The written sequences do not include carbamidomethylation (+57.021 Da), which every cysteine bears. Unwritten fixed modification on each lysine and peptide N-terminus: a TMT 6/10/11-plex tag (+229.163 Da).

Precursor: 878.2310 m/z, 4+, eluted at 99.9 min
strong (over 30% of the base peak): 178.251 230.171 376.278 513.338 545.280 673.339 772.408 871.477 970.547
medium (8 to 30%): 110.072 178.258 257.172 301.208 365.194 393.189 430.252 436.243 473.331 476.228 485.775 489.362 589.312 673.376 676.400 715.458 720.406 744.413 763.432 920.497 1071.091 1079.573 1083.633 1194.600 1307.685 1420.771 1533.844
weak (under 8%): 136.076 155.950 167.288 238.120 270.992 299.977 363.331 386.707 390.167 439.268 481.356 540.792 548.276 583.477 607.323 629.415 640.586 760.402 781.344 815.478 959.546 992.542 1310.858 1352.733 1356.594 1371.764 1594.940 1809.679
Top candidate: AEDQVVVIDTAPTGHTLLLLDSTQSYHK
Posterior probability: 99%
Formula: C150[13C]8H255N37[15N]2O50 | Calculated monoisotopic mass: 3508.8819 Da | Explained intensity: 65% | Protein match: Arsenite-activated ATPase ArsA (Dhaf_1189, B8G132) | Residues the ladder does not order: D9-L17, T23-Q24
Peaks accounted for: imm(H) (110.072) | imm(Y) (136.076) | tag ion (230.171) | y2^2 (257.172) | b1 (301.208) | y1 (376.278) | int PTGH (393.189) | b2 (430.252) | y2 (513.338) | b3 (545.280) | int PTGHTL (607.323) | b4 (673.339) | y3 (676.400) | a5 (744.413) | y4 (763.432) | b5 (772.408) | b6 (871.477) | b7 (970.547) | y6 (992.542) | y7 (1079.573) | b8 (1083.633) | y8 (1194.600) | y9 (1307.685) | b11-H2O (1352.733) | y10 (1420.771) | y11 (1533.844)

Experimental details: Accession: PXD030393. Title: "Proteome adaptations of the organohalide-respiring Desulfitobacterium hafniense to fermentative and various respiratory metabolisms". This one is from Desulfitobacterium hafniense DCB-2. Sample conditions: strain: DCB-2; material: cells; extract: OFF-Gel peptide fraction; fraction: 02. Proteins were proteolysed with trypsin. Fragment spectra were generated by HCD and measured on Orbitrap Fusion Lumos.